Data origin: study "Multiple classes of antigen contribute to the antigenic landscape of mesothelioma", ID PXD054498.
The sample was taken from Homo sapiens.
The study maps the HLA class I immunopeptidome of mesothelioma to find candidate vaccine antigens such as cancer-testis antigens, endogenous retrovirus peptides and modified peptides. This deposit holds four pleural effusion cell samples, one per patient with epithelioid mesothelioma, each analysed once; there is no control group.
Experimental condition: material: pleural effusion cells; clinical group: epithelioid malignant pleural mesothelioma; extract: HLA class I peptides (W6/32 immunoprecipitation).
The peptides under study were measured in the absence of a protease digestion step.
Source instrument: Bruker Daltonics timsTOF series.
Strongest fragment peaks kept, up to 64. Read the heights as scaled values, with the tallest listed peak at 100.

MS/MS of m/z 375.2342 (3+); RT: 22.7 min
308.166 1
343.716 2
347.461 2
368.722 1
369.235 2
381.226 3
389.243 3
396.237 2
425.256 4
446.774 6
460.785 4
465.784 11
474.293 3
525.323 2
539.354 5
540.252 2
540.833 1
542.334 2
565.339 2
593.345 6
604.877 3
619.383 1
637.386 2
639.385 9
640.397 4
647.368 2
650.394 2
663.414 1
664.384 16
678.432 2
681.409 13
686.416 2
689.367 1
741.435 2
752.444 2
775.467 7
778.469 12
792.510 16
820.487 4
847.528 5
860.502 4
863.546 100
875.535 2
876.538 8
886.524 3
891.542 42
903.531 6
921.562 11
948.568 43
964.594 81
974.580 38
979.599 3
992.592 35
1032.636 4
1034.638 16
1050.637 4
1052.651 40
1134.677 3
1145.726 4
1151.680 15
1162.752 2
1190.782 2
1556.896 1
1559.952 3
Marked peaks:
y6+: 686.42
y6++: 343.72
y9+ +PRL: 1052.65
b5+: 525.32
b6+ +R: 681.41
b7+ +P: 778.47
b8+ +I: 891.54
b9+ +T: 992.59
y9-H2O+: 1034.64
b3-NH3+: 308.17
b6-H2O+: 663.41
b6-NH3+: 664.38
b7-NH3++: 381.23
b9-H2O+: 974.58
a8+: 863.55
a9+: 964.59
prec-H2O+++: 369.24
Hits:
1) APRLSRPITL (high)
Theoretical neutral mass: 1122.6873 Da
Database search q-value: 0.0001
Protein match: Sialoadhesin (SIGLEC1, Q9BZZ2)
Position in protein: 1157-1166
Protein's organism: Homo sapiens
Precursor neutral mass: 1122.681 Da
Order not fixed by the main ion series: P2-L4